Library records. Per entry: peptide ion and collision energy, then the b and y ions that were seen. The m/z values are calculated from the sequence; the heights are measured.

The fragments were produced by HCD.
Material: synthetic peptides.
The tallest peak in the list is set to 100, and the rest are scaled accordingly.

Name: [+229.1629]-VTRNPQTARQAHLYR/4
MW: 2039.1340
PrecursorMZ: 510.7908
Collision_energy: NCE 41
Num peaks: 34
175.119 100 y1
293.697 57 b3++
294.666 24 y4++
329.239 27 b1
330.185 4 y5++
338.182 33 y2
350.719 35 b4++
399.245 4 b5++
418.581 24 b9+++
430.286 20 b2
447.578 10 y11+++
451.266 59 y3
461.267 12 b10+++
463.274 12 b6++
484.946 10 b11+++
507.783 12 y8++
513.798 24 b7++
530.632 61 b12+++
549.317 22 b8++
558.307 45 y9++
568.327 20 b13+++
571.308 18 y14+++
586.387 8 b3
588.325 41 y4
622.336 35 y10++
622.681 22 b14+++
627.367 20 b9++
659.362 31 y5
670.863 67 y11++
726.915 6 b11++
727.884 20 y12++
787.421 24 y6
795.445 12 b12++
856.459 4 y14++

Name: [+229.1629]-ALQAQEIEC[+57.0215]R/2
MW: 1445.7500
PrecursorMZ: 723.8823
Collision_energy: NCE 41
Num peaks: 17
175.119 43 y1
301.207 91 b1
335.150 100 y2
414.291 49 b2
464.192 10 y3
542.350 79 b3
577.276 35 y4
613.387 43 b4
706.319 10 y5
741.446 43 b5
834.377 9 y6
870.488 71 b6
905.415 26 y7
983.572 12 b7
1033.473 21 y8
1112.615 9 b8
1146.557 28 y9

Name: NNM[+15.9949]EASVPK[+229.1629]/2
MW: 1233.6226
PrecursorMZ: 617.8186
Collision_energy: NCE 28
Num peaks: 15
229.093 4 b2
376.129 8 b3
376.276 3 y1
473.328 100 y2
503.776 4 y7++
505.171 8 b4
560.797 1 y8++
572.397 11 y3
576.208 8 b5
659.429 22 y4
663.240 3 b6
730.466 14 y5
762.309 4 b7
859.509 9 y6
1006.544 2 y7

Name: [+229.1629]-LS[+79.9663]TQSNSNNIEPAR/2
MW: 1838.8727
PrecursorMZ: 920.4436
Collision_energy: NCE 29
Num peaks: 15
175.119 27 y1
343.209 100 y3
343.254 53 b1
472.251 22 y4
510.253 9 b2
585.336 8 y5
699.378 11 y6
813.421 8 y7
900.453 8 y8
1014.496 9 y9
1101.528 20 y10
1229.587 15 y11
1330.635 28 y12
1368.636 7 b10
1497.678 14 b11

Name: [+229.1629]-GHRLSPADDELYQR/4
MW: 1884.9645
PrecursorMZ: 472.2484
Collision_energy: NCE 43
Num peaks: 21
175.119 59 y1
212.629 1 b2++
233.624 4 y3++
260.827 6 b5+++
287.192 4 b1
290.679 19 b3++
293.178 1 b6+++
303.178 46 y2
347.222 5 b4++
390.738 47 b5++
424.251 11 b2
439.264 4 b6++
466.241 100 y3
474.782 16 b7++
532.296 59 b8++
579.325 29 y4
589.809 92 b9++
654.331 10 b10++
708.367 3 y5
780.468 1 b5
1178.612 2 b9